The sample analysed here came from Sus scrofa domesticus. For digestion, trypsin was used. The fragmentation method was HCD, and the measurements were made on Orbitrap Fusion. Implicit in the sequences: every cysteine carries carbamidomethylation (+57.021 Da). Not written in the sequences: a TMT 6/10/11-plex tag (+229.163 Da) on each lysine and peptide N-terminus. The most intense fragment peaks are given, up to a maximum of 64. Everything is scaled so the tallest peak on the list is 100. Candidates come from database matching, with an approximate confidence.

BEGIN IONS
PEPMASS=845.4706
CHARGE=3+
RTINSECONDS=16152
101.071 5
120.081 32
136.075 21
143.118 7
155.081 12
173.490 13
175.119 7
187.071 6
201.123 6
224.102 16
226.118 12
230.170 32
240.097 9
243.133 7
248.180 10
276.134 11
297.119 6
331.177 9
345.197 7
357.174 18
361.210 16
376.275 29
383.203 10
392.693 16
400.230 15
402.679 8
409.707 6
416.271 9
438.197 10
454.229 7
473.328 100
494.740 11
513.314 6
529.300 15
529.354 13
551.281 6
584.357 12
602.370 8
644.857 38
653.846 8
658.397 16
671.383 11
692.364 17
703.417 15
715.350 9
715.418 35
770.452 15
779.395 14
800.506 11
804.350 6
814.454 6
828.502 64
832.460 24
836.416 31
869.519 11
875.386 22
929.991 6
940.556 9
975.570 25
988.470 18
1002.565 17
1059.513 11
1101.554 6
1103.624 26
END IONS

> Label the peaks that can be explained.
376.275 [y1 +K]; 473.328 [y2 +P]; 602.370 [y3 +E]; 703.417 [y4 +T]; 832.460 [y5 +E]; 1002.565 [y7 +GI]; 416.271 [b2 +SV]; 529.354 [b3 +I]; 658.397 [b4 +E]; 715.418 [b5 +G]; 828.502 [b6 +L]; 975.570 [b7 +F]; 1103.624 [b8 +Q]; 584.357 [y3-H2O]; 814.454 [y5-H2O]; 929.991 [y15-H2O++]; 800.506 [a6]; 187.071 [int EG]; 243.133 [int IE]; 276.134 [int FQ]; 101.071 [imm(Q)]; 120.081 [imm(F)]; 230.170 [tag ion]

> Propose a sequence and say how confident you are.
SVIEGLFQQGLMGIETEPK (very strong, 99%)

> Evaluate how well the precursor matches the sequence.
Computed m/z 845.4695, giving +1.3 ppm error.

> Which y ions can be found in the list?
y1, y2, y3, y4, y5 and y7.

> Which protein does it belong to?
Short/branched chain specific acyl-CoA dehydrogenase, mitochondrial (ACADSB, A0A4X1SF08), residues 132 to 150; number of other genes with the same peptide: 7.